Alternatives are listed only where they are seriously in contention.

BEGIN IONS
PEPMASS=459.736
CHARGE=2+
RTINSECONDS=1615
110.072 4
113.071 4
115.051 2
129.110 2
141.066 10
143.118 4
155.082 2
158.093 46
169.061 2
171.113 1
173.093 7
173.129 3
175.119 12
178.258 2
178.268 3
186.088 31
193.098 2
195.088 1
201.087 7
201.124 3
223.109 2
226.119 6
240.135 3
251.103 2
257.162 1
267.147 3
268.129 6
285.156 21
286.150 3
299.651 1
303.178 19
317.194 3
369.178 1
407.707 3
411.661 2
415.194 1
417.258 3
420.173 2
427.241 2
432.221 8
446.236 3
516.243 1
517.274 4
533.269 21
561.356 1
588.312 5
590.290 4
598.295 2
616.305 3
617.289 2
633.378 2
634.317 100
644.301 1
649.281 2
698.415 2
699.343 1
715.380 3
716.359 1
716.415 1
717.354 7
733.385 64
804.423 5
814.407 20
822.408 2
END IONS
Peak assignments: 634.317 is y5, 733.385 is y6, 158.093 is a2, 186.088 is b2, 285.156 is b3, 533.269 is y4, 303.178 is y2, 175.119 is y1, 432.221 is y3, 268.129 is b3-17, 804.423 is y7, 143.118 is internal AV-28, 286.150 is y2-17, 173.129 is internal VT-28, 267.147 is b3-18, 201.124 is internal VT, 715.380 is y6-18, 617.289 is y5-17, 169.061 is b2-17, 716.359 is y6-17, 171.113 is internal AV, 516.243 is y4-17, 369.178 is b4-17, 415.194 is y3-17, 257.162 is a3
Interpretation: NAVTTEQR
Est. probability: 0.99
Competing matches: none close
Modifications: none
Molecular formula: C36H63N13O15
Monoisotopic mass: 917.4567 Da
Explained intensity: 73%
Bond coverage: 7 of 7
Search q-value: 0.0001
Protein: Probable protein secretion protein, HlyD family (RHE_PF00285, Q2JZ11)
Protein positions: 114-121
Species: Rhizobium etli
Order not fixed by the main ion series: none

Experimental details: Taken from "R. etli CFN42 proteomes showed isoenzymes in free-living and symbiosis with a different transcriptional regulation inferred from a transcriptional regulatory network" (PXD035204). Sample: Rhizobium etli CFN 42. The sample: strain: CFN42; material: free-living cells; setting: free-living culture; time: 6 h growth; medium: minimal medium with ammonium chloride and succinate. The proteins had been digested by trypsin. For these measurements the instrument was LTQ and fragmentation was done by HCD.